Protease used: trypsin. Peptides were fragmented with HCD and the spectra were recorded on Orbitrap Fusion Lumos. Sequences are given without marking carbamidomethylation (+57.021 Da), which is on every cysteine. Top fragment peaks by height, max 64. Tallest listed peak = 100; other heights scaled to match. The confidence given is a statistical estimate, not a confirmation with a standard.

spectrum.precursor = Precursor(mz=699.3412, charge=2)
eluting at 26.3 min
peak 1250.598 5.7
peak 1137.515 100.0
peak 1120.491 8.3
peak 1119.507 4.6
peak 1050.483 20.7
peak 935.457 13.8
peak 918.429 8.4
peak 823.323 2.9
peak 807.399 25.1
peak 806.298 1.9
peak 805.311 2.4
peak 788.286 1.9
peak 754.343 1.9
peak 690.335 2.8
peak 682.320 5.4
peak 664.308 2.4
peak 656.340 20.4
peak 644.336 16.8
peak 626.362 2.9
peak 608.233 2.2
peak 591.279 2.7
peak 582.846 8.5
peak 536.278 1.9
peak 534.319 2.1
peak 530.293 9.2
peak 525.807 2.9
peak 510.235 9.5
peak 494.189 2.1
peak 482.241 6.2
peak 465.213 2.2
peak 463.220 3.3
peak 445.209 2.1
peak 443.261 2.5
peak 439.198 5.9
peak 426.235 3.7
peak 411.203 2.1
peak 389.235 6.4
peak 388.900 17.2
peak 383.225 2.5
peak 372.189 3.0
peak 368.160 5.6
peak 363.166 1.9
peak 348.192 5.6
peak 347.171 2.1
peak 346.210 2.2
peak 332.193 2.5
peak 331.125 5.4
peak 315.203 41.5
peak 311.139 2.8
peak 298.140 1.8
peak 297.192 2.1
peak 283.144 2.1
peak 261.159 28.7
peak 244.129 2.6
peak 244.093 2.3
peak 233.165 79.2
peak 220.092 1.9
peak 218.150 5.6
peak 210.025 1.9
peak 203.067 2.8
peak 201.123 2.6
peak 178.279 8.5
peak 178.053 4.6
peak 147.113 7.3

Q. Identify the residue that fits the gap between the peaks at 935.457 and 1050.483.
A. They sit 115.026 apart, and that matches aspartate (D) (residue mass 115.027).

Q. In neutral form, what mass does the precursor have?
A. 1396.668 Da. Working: subtract the proton mass 1.00728 from the m/z, then multiply by 2.

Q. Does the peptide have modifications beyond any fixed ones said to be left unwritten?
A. No, there is none to report.

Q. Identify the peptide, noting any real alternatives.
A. FLSDQYNSQPAK
How sure: 99%
Alternatives: none close

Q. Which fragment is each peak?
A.
147.113: y1
201.123: y2-NH3
203.067: internal-SD
218.150: y2
233.165: a2
244.093: internal-DQ
261.159: b2
297.192: y3-H2O
315.203: y3
331.125: internal-SDQ
348.192: b3
426.235: y4-NH3
443.261: y4
445.209: b4-H2O
463.220: b4
494.189: internal-SDQY
530.293: y5
591.279: b5
644.336: y6
690.335: precursor-H2O++
754.343: b6
807.399: y7
918.429: y8-NH3
935.457: y8
1050.483: y9
1119.507: y10-H2O
1120.491: y10-NH3
1137.515: y10
1250.598: y11

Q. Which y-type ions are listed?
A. y1, y2, y3, y4, y5, y6, y7, y8, y9, y10 and y11.